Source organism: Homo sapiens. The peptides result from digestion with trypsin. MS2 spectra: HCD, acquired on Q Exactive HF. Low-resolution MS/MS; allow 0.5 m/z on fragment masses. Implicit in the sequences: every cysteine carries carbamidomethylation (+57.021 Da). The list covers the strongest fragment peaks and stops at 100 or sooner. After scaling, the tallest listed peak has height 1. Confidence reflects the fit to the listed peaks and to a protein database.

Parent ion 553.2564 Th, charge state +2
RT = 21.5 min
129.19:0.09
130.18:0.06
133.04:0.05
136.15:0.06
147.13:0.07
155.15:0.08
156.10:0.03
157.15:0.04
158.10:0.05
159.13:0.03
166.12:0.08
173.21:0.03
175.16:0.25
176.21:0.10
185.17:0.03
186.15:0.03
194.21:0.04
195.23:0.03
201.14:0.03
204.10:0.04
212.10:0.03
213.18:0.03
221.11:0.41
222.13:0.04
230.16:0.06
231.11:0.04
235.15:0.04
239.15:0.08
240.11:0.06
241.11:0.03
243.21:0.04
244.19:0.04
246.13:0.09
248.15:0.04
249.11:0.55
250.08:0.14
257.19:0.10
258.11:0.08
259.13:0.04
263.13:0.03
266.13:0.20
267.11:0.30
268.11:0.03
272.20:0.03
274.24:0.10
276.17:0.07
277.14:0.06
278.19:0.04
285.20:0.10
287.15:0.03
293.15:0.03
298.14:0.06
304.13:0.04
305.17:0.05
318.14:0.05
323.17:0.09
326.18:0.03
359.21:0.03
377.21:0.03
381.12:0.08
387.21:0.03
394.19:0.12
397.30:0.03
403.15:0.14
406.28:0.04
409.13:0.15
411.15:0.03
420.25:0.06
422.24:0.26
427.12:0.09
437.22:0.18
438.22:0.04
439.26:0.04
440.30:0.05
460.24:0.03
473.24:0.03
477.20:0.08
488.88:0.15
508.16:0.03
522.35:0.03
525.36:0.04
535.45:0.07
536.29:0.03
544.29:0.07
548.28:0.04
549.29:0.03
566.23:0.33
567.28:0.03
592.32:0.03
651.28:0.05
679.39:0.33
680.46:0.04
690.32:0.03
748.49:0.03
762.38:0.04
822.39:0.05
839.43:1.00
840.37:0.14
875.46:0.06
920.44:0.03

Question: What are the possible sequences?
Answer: EHCIEYVR, 0.99

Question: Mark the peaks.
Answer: 839.43 (y6), 249.11 (b2-H2O), 679.39 (y5), 566.23 (y4), 267.11 (b2), 175.16 (y1), 437.22 (y3), 488.88 (y7++), 409.13 (b3-H2O), 840.37 (y6 isotope), 274.24 (y2), 257.19 (y2-NH3), 427.12 (b3), 239.15 (a2), 136.15 (imm. Y), 822.39 (y6-NH3), 158.10 (y1-NH3), 651.28 (b5-H2O), 157.15 (y1-H2O), 680.46 (y5 isotope), 548.28 (y4-H2O), 438.22 (y3 isotope), 567.28 (y4 isotope)

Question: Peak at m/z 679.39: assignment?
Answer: m/z 679.39 is y5: the last 5 residues (IEYVR), charge 1+.